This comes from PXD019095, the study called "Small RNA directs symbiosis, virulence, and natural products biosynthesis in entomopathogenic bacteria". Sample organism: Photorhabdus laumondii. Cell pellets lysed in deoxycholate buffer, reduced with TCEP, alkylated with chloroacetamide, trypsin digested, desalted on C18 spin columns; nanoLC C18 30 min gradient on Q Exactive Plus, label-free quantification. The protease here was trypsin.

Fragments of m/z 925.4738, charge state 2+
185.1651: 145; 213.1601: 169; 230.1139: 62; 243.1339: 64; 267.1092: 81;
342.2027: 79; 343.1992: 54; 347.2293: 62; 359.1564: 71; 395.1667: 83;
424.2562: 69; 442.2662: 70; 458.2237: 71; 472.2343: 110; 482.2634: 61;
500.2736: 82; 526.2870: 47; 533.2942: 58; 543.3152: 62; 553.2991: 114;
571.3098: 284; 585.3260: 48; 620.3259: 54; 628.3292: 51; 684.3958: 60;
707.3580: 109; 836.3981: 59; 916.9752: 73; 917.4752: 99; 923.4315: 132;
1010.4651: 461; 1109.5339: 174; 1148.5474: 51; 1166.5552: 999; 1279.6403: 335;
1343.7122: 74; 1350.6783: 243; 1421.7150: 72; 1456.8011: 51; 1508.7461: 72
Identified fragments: 347.2293: y(3); 533.2942: y(5); 620.3259: y(6); 707.3580: y(7); 836.3981: y(8); 923.4315: y(9); 1010.4651: y(10); 1109.5339: y(11); 1166.5552: y(12); 1279.6403: y(13); 1350.6783: y(14); 1421.7150: y(15); 1508.7461: y(16); 213.1601: b(2); 342.2027: b(3); 500.2736: b(5); 571.3098: b(6); 684.3958: b(7); 1148.5474: y(12)-H2O; 482.2634: b(5)-H2O; 553.2991: b(6)-H2O; 185.1651: a(2); 543.3152: a(6); 230.1139: int(SAA); 243.1339: int(LE); 343.1992: int(SAAI); 359.1564: int(ESAA)
Putative peptide: VLESAAIGVSSESSGETVK
Match confidence: 99%
Alternative assignments: none
PTMs: none
Calculated mass: 1848.9317 Da
Precursor error: +0.8 ppm
Intensity explained: 82%
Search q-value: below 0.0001
Protein match: Long-chain-fatty-acid--CoA ligase (fadD, A0A6L9JQ03)
Order not fixed by the main ion series: V1-L2, G15-E16, T17-K19